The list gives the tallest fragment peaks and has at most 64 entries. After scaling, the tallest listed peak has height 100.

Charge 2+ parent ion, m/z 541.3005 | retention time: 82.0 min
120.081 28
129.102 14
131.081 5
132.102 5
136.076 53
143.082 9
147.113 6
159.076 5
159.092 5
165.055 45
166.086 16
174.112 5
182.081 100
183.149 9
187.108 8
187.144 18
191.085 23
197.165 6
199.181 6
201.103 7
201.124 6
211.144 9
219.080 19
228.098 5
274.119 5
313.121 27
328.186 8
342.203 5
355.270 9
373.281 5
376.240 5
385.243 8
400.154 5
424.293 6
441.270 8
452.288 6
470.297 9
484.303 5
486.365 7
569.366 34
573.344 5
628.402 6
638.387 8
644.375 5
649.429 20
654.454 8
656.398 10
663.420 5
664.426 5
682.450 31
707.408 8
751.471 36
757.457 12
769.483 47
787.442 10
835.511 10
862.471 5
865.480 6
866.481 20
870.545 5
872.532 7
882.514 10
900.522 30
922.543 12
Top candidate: KLIDVISMY
Confidence: very high
Mods: none; Intensity explained: 56%; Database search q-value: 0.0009; Protein match: Apolipoprotein B-100 (APOB, P04114); Protein's organism: Homo sapiens; Residues whose order the peaks leave open: K1-I3
Fragment annotation:
y1	182.081
y2	313.121
y3	400.154
b3	355.270
b4	470.297
b5	569.366
b6	682.450
b7	769.483
b7++	385.243
b8	900.522
b4-H2O	452.288
b7-H2O	751.471
b7-H2O++	376.240
b8-H2O	882.514
a6	654.454
a8	872.532
int SM-CO	191.085
int IS	201.124
int SM	219.080
int IDV	328.186
int LID	342.203
int LIDV	441.270
imm. Y	136.076
Looks chimeric with: GTSWYIILK, charge 2, m/z 540.81; its peaks: y1 147.113, b2 159.076, y3 373.281, y4 486.365, y5 649.429, y6 835.511, y7 922.543

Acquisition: In terms of species, the sample is from Homo sapiens. Sample details: extract: HLA-I bound peptides (immunoprecipitation). Which protease was used? None; the peptides were measured undigested. Spectra were acquired by HCD fragmentation; the instrument was Orbitrap Fusion Lumos.